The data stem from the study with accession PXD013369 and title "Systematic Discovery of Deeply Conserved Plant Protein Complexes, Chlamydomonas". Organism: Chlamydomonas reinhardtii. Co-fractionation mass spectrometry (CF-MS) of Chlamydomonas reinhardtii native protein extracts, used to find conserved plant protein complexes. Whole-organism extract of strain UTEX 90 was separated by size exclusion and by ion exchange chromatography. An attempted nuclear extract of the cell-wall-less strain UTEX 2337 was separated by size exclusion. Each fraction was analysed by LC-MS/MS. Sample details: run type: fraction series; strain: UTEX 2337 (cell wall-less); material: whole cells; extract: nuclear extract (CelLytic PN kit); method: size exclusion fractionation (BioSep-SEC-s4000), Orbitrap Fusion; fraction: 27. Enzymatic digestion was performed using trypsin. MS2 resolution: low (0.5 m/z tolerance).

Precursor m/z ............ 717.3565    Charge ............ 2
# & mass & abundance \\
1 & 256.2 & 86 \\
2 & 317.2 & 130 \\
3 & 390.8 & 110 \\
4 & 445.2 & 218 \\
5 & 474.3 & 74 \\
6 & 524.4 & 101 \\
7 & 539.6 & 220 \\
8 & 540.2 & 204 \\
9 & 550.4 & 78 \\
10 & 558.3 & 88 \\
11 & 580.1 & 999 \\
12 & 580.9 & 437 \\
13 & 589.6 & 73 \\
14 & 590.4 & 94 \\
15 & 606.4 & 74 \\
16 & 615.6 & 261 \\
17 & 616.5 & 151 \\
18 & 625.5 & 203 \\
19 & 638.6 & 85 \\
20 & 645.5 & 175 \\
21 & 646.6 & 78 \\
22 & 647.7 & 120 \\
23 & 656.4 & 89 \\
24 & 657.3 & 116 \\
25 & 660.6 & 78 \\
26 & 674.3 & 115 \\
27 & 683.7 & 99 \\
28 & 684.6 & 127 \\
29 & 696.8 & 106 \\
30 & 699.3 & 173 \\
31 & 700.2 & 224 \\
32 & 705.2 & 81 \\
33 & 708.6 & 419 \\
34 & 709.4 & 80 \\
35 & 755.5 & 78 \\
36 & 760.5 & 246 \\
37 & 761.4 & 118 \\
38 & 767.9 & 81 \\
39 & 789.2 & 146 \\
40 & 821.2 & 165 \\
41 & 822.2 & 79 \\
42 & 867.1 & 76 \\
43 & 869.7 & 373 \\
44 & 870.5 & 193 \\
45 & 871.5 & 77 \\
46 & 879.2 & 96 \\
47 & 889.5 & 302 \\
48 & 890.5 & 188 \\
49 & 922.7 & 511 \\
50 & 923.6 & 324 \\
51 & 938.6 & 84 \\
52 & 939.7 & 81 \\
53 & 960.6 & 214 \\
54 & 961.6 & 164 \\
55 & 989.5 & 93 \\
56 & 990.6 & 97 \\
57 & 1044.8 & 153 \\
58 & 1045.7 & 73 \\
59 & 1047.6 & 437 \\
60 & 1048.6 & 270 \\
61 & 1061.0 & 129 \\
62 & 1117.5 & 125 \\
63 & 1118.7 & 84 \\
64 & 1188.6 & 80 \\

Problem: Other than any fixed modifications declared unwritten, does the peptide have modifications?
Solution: None.

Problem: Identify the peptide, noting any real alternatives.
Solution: {"LAAMSAEDSIQAAR": "99%"}

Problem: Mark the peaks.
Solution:
  1047.6 y10+
  708.6 parent-H2O++
  889.5 y8+
  1048.6 y10+ iso1
  760.5 y7+
  445.2 y4+ or y8++
  960.6 y9+
  625.5 y12++
  890.5 y8+ iso1
  645.5 y6+
  961.6 y9+ iso1
  317.2 y3+
  1117.5 b11+
  761.4 y7+ iso1
  674.3 b7+
  524.4 y10++
  989.5 b10+
  656.4 b7-H2O+
  558.3 y5+
  256.2 b3+
  1118.7 b11+ iso1
  1188.6 b12+
  646.6 y6+ iso1
  474.3 b5+

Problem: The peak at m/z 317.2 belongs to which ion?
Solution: Assignment for m/z 317.2: y3+, i.e. the last 3 residues (AAR), charge 1+.

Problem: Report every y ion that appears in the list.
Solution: y3, y5, y6, y7, y8, y9, y10 and y12.

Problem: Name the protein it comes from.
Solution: Uncharacterized protein (CHLRE_07g333150v5, A0A2K3DK07), residues 155 to 168.